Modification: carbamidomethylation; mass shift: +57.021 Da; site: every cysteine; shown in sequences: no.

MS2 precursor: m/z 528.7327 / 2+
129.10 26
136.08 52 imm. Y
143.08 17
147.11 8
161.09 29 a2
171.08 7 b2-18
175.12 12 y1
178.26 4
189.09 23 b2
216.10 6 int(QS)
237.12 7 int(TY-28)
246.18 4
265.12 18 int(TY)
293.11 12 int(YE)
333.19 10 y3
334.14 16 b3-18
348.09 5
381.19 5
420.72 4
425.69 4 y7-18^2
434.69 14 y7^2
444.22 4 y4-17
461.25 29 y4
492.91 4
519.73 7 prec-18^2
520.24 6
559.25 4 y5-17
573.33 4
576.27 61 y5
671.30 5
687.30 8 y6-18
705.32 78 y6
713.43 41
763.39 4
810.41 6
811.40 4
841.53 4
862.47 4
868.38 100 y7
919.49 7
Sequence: STYEDQSAR 99%
Mods: none
Calculated mass: 1055.4520 Da
Error: -1.1 ppm
Bonds covered: 6 of 8
From protein: Small ribosomal subunit protein mS39 (Ptcd3, Q14C51)
Neutral mass: 1055.451 Da
Order not shown by the fragments: S1-T2, S7-A8

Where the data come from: Taxon: Mus musculus. Sample details: material: kidney; time: adult; extract: 80S ribosome (monosome) proteins. Digestion of the proteins employed trypsin. Spectra were acquired by HCD fragmentation; the instrument was Orbitrap Fusion Lumos.